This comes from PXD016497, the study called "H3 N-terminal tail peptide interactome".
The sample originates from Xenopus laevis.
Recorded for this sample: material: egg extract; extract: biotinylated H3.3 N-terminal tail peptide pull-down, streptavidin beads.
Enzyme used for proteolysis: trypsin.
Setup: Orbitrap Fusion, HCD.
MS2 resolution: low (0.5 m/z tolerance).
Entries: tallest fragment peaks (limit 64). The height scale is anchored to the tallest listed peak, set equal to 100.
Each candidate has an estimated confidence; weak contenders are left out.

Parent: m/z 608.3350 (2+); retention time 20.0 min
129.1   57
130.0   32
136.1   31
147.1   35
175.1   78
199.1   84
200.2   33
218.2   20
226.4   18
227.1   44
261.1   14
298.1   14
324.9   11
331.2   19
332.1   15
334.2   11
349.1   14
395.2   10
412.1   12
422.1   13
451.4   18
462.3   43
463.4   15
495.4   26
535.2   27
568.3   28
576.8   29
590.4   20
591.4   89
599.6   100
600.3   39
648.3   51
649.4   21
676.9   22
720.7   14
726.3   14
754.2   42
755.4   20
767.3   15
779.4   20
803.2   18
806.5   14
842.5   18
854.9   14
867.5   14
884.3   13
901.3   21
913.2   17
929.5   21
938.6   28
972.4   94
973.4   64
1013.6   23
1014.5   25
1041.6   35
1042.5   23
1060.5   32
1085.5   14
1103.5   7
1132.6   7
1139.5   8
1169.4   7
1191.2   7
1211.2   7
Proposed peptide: LIANRGEIACR
Assignment confidence: 0.99
Lower-ranked matches: none
PTMs: none
Molecular formula: C50H90N18O15S
Theoretical neutral mass: 1214.6554 Da
Share of listed intensity explained: 55%
Cleavages seen: 9 of 10
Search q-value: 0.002
Residues the ladder does not order: none
Fragment assignments: 599.6 -> parent-H2O++ | 972.4 -> y9-NH3 | 591.4 -> y5 | 199.1 -> a2 | 175.1 -> y1 | 973.4 -> y9-NH3 13C | 648.3 -> y6 | 227.1 -> b2 | 462.3 -> y4 | 1041.6 -> b10 | 938.6 -> b9 | 568.3 -> b5 | 495.4 -> y9++ | 1042.5 -> b10 13C | 1013.6 -> a10 | 649.4 -> y6 13C | 331.2 -> y3-H2O | 463.4 -> y4 13C | 867.5 -> b8 | 1085.5 -> y10-NH3 | 349.1 -> y3 | 261.1 -> y2-NH3 | 298.1 -> b3 | 412.1 -> b4 | 324.9 -> y6++ | 395.2 -> b4-NH3